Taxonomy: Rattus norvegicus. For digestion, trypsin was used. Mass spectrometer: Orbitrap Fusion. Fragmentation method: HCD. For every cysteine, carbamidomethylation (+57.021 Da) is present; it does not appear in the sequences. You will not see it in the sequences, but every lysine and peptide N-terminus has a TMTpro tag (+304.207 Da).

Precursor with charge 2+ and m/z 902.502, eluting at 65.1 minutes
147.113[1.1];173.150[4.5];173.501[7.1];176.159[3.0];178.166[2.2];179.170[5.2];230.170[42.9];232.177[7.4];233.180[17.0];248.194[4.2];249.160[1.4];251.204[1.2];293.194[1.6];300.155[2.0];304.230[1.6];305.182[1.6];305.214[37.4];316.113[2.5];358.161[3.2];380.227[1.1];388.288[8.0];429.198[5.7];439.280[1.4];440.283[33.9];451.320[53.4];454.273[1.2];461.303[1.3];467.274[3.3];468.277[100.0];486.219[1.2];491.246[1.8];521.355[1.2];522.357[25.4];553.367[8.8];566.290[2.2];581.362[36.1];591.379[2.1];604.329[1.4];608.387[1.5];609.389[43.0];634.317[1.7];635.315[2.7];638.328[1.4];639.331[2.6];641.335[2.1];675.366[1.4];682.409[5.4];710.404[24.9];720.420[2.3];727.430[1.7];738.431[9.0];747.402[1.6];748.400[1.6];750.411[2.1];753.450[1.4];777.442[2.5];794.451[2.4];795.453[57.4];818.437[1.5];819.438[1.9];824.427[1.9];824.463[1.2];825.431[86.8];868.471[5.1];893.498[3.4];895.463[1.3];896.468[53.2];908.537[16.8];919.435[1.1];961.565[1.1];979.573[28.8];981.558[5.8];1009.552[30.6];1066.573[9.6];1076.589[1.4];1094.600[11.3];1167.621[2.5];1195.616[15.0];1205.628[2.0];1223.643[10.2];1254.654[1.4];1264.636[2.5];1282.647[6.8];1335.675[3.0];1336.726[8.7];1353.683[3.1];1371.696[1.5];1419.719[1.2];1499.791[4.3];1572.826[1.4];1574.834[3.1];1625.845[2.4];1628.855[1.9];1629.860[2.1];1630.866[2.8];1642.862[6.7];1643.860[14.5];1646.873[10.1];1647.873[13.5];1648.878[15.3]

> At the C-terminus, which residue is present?
K, that is, lysine.

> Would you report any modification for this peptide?
Nope.

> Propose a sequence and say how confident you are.
YIEDAIGESAK
Match probability: 99%

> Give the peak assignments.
{"451.32": "y1", "522.36": "y2", "609.39": "y3", "738.43": "y4", "795.45": "y5", "908.54": "y6", "979.57": "y7", "1094.60": "y8", "1223.64": "y9", "1336.73": "y10", "468.28": "b1", "581.36": "b2", "710.40": "b3", "825.43": "b4", "896.47": "b5", "1009.55": "b6", "1066.57": "b7", "1195.62": "b8", "1282.65": "b9", "1353.68": "b10", "591.38": "y3-H2O", "720.42": "y4-H2O", "777.44": "y5-H2O", "961.57": "y7-H2O", "1076.59": "y8-H2O", "1205.63": "y9-H2O", "1264.64": "b9-H2O", "1335.68": "b10-H2O", "440.28": "a1", "553.37": "a2", "682.41": "a3", "868.47": "a5", "981.56": "a6", "1167.62": "a8", "1254.65": "a9", "893.50": "p-H2O++", "300.16": "int. DAI", "316.11": "int. EDA", "358.16": "int. IED", "429.20": "int. IEDA", "305.21": "tag ion"}